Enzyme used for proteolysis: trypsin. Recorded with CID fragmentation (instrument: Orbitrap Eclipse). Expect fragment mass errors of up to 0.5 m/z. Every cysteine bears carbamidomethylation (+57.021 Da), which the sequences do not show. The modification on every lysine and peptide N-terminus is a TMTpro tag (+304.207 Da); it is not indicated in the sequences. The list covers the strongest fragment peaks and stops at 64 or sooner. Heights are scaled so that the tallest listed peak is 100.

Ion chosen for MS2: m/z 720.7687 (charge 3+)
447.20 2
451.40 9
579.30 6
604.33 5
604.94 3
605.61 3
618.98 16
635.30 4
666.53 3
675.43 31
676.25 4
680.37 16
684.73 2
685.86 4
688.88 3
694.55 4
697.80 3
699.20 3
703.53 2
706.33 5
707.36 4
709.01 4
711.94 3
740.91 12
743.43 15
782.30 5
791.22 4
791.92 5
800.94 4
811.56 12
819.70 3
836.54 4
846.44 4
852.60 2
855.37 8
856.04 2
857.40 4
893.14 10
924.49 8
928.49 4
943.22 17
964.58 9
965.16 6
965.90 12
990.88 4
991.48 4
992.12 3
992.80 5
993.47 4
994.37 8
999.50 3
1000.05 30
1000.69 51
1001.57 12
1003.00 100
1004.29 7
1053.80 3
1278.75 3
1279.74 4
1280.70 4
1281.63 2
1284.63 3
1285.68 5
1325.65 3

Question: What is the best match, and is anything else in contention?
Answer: AALDKELMTQK, very strong, 99%

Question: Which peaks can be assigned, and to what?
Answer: y_1 = 451.40 | y_2 = 579.30 | y_3 = 680.37 | y_4 = 811.56 | y_5 = 924.49 | y_7^2 = 743.43 | y_8^2 = 800.94 | y_10^2 = 893.14 | b_2 = 447.20 | b_6^2 = 618.98 | b_8^2 = 740.91 | b_10^2 = 855.37 | b_4 or b_7^2 = 675.43

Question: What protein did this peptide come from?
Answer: Rootletin (Crocc, Q8CJ40), residues 963 to 973.

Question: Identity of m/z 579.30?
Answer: m/z 579.30 = y_2; the last 2 residues (QK), charge 1+.